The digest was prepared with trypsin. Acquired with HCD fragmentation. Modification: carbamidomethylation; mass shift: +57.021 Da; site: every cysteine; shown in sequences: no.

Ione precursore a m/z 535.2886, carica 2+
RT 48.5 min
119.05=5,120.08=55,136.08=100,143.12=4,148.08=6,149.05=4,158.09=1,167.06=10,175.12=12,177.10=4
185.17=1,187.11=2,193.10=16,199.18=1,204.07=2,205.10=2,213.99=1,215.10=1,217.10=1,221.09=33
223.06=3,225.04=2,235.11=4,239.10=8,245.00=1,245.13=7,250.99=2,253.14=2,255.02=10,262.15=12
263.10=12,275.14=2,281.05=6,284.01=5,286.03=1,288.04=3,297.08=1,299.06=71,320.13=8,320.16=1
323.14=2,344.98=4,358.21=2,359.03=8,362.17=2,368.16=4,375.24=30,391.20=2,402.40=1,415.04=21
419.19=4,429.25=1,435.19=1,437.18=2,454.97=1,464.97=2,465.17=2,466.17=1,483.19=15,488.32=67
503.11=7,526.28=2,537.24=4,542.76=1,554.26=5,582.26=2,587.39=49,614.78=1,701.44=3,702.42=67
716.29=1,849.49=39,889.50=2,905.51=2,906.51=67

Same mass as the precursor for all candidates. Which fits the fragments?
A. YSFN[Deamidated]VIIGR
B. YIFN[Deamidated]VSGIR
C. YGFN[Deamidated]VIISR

The answer is YGFN[Deamidated]VIISR, option C.

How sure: near certain
Fragment matches: 120.08 is F immonium; 136.08 is Y immonium; 158.09 is y1-NH3; 175.12 is y1; 177.10 is int GF-CO; 187.11 is int N[Deamidated]V-CO; 193.10 is a2; 205.10 is int GF; 215.10 is int N[Deamidated]V; 221.09 is b2; 235.11 is int FN[Deamidated]-CO; 245.13 is y2-NH3; 262.15 is y2; 263.10 is int FN[Deamidated]; 320.13 is int GFN[Deamidated]; 358.21 is y3-NH3; 362.17 is int FN[Deamidated]V; 368.16 is b3; 375.24 is y3; 419.19 is int GFN[Deamidated]V; 465.17 is b4-H2O; 466.17 is b4-NH3; 483.19 is b4; 488.32 is y4; 526.28 is p-H2O²⁺; 554.26 is a5; 582.26 is b5; 587.39 is y5; 702.42 is y6; 849.49 is y7; 906.51 is y8